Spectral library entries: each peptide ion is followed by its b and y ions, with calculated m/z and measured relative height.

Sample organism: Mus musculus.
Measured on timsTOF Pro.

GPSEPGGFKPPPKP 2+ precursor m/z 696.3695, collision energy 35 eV
341.218	15	y3
371.156	91	b4
438.271	45	y4
468.209	95	b5
535.324	100	y5
857.415	59	b9
867.509	24	y8
1021.583	61	y10

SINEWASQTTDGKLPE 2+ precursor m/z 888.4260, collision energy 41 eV
315.166	31	b3
358.197	41	y3
444.209	100	b4
486.292	32	y4
543.314	29	y5
630.288	63	b5
658.341	32	y6
701.325	50	b6
759.388	31	y7
788.357	41	b7
860.436	43	y8
916.416	41	b8
988.495	37	y9
1017.464	16	b9
1075.527	37	y10

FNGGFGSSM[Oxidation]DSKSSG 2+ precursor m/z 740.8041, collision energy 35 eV
376.162	10	b4
378.198	18	y4
465.230	50	y5
523.230	37	b5
580.251	49	b6
580.257	100	y6
667.283	37	b7
727.293	37	y7
814.325	40	y8
901.351	33	b9
901.357	42	y9
958.378	54	y10
1016.378	45	b10

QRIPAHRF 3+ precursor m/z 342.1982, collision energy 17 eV
314.172	25	y5(2+)
322.187	40	y2
370.714	34	y6(2+)
398.251	61	b3
430.254	31	b7(2+)
448.764	14	y7(2+)
459.246	100	y3
530.283	54	y4
566.341	30	b5
627.336	38	y5
703.400	8	b6

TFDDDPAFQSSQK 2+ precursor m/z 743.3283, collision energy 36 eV
362.203	32	y3
364.150	55	b3
449.235	100	y4
479.177	47	b4
577.294	87	y5
594.204	93	b5
691.257	13	b6
724.362	41	y6
762.294	23	b7
795.400	25	y7
892.452	93	y8
909.362	47	b8
1007.479	39	y9
1037.421	19	b9

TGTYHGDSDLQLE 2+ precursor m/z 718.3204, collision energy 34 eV
389.203	81	y3
704.346	63	y6
732.295	100	b7
819.327	85	b8
934.354	28	b9
1047.438	62	b10

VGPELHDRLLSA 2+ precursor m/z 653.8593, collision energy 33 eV
383.193	28	b4
403.255	52	y4
496.277	44	b5
559.356	72	y5
633.336	59	b6
674.383	75	y6
748.362	30	b7
811.442	100	y7
904.464	6	b8
924.526	55	y8
1017.548	34	b9
1053.569	73	y9

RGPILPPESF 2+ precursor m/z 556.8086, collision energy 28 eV
424.267	24	b4
479.214	18	y4
537.351	100	b5
576.266	50	y5
634.404	15	b6
689.350	9	y6
860.499	25	b8
947.531	18	b9

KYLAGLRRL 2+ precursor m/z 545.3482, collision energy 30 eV
405.250	51	b3
444.304	74	y3
476.287	58	b4
533.308	67	b5
557.388	29	y4
614.410	100	y5
685.447	96	y6
798.531	99	y7
802.493	49	b7
961.594	57	y8

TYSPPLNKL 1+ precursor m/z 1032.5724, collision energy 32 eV
546.256	51	b5
659.340	78	b6
681.429	69	y6
768.461	100	y7
901.478	41	b8

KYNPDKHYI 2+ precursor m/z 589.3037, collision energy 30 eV
295.165	81	y2
406.208	52	b3
432.224	66	y3
560.319	13	y4
618.288	39	b5
675.346	32	y5
746.383	52	b6
772.399	100	y6
883.442	33	b7
886.442	77	y7
1049.505	58	y8

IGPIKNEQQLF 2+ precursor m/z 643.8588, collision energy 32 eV
381.250	44	b4
407.229	28	y3
509.345	45	b5
535.287	34	y4
623.388	46	b6
664.330	28	y5
752.430	22	b7
778.373	35	y6
880.489	62	b8
906.468	10	y7
1008.547	100	b9
1019.552	9	y8